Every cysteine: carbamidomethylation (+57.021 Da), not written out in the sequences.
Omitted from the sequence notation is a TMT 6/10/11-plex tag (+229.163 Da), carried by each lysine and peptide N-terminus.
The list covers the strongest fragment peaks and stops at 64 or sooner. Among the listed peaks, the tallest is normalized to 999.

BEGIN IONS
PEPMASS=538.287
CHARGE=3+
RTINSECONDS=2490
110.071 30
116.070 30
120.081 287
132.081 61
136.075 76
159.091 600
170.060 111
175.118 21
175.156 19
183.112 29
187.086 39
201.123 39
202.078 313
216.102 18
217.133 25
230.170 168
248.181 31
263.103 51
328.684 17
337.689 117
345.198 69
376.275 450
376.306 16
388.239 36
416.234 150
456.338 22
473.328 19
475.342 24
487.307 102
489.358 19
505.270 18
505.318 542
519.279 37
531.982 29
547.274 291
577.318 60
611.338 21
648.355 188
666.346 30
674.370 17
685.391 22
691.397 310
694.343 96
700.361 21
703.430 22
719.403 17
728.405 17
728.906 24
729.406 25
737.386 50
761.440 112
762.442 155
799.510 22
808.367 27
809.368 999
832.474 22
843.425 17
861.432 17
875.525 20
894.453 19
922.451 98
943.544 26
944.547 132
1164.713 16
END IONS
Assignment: DAMFDIWEK
Confidence: confident, 99%
Alternative assignments: nothing close
Molecular formula: C69[13C]8H115N13[15N]2O20S
Share of listed intensity explained: 69%
Bonds covered: 8 of 8
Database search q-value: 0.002
Assignments:
imm(F)	120.081
imm(W)	159.091
intact tag	230.170
int FD	263.103
y3-NH3++	337.689
b1	345.198
y1	376.275
a2	388.239
b2	416.234
y2-H2O	487.307
y2	505.318
a3	519.279
b3	547.274
a4	666.346
y3-NH3	674.370
y3	691.397
b4	694.343
b5	809.368
a6	894.453
b6	922.451

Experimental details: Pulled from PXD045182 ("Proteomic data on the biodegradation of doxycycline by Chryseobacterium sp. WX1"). Origin (species): Chryseobacterium sp. P567. Sample conditions: strain: WX1; material: cells; time: 24 h; medium: doxycycline degradation medium. Proteins were digested with trypsin. Acquisition: HCD on Orbitrap Exploris 480.